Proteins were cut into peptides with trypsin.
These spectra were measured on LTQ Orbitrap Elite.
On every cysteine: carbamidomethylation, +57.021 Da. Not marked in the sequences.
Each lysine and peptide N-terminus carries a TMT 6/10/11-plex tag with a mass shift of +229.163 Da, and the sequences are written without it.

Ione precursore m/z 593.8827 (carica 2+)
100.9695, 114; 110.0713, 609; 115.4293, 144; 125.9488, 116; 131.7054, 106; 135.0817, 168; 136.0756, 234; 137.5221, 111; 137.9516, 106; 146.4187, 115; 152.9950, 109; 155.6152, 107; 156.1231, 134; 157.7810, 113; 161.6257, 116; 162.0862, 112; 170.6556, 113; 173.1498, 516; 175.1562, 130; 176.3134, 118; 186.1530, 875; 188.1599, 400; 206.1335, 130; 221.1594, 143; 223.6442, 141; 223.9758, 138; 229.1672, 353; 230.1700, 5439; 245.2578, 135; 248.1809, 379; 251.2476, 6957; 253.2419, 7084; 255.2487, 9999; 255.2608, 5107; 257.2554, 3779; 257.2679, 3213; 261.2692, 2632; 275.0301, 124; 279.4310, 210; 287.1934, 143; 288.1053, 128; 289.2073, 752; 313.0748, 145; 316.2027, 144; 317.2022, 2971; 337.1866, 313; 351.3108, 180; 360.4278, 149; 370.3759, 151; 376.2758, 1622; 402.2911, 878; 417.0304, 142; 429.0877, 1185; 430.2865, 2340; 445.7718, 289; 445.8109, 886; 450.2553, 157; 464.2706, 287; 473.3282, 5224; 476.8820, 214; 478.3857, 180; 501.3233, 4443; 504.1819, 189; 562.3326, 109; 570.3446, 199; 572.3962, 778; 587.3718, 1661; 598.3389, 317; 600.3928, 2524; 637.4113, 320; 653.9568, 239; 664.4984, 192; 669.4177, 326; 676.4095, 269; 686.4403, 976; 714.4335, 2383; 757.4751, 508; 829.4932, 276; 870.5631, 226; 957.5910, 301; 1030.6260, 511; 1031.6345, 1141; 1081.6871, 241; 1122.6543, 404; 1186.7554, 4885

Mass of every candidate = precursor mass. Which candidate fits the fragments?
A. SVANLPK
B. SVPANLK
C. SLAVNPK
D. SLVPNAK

It is C, SLAVNPK. The b and y ion matches total 5 for A, 3 for B, 11 for C and 5 for D.

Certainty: 99%
Annotated peaks:
* 230.1700 = whole tag
* 289.2073 = a1+
* 317.2022 = b1+
* 376.2758 = y1+
* 402.2911 = a2+
* 430.2865 = b2+
* 473.3282 = y2+
* 501.3233 = b3+
* 570.3446 = y3-NH3+
* 572.3962 = a4+
* 587.3718 = y3+
* 600.3928 = b4+
* 669.4177 = y4-NH3+
* 686.4403 = y4+
* 714.4335 = b5+
* 757.4751 = y5+
* 870.5631 = y6+
* 1186.7554 = precursor+